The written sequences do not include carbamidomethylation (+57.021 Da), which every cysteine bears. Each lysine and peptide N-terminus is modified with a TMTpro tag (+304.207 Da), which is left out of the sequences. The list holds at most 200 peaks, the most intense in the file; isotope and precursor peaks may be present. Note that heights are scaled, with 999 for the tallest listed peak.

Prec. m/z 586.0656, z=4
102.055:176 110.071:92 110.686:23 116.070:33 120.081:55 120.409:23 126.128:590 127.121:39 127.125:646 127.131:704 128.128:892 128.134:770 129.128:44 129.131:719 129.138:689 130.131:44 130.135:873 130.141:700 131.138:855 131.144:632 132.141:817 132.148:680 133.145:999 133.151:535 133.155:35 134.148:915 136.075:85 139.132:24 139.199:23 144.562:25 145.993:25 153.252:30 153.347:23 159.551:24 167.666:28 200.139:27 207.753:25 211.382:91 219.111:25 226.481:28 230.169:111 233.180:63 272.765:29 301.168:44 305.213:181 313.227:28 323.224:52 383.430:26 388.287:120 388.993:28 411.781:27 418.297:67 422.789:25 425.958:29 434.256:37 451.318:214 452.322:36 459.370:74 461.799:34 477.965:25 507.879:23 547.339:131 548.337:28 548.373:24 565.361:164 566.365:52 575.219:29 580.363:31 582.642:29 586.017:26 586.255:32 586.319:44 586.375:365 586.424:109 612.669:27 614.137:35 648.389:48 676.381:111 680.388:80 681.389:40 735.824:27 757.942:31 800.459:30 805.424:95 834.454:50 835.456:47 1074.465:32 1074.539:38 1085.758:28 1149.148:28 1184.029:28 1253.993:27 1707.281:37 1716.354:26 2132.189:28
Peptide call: LEEEINRRMADDNK
Posterior probability: 0.99
Molecular formula: C85[13C]14H167N25[15N]4O33S; Theoretical neutral mass: 2340.2353 Da; Precursor mass error: -0.9 ppm; Matched intensity: 83%; Protein match: Receptor-type tyrosine-protein phosphatase alpha (PTPRA, P18433); Precursor neutral mass: 2340.233 Da; Order not fixed by the main ion series: I5-D11
Fragment ions: 133.145: reporter ion, 134.148: reporter ion, 128.128: reporter ion, 130.135: reporter ion, 131.138: reporter ion, 132.141: reporter ion, 128.134: reporter ion, 129.131: reporter ion, 127.131: reporter ion, 130.141: reporter ion, 129.138: reporter ion, 132.148: reporter ion, 127.125: reporter ion, 131.144: reporter ion, 126.128: reporter ion, 133.151: reporter ion, 451.318: y1, 305.213: whole tag, 102.055: immonium E, 565.361: y2, 547.339: b2, 676.381: b3, 805.424: b4, 680.388: y3, 418.297: b1, 566.365: y2 13C, 648.389: a3, 129.128: reporter ion, 130.131: reporter ion, 681.389: y3 13C, 127.121: reporter ion, 452.322: y1 13C, 133.155: reporter ion

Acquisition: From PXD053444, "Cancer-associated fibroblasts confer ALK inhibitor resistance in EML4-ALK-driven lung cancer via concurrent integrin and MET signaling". Organism: Homo sapiens. Conditions of this sample: run type: fraction series; extract: whole proteome (no phospho-enrichment); tmt channels: vehicle (DMSO) or ALK inhibitor (AL1), monoculture or coculture with fibroblasts, 4 replicates each; fraction: 11. Peptides were generated by digestion with trypsin. Tandem mass spectra were obtained on Q Exactive by means of HCD fragmentation.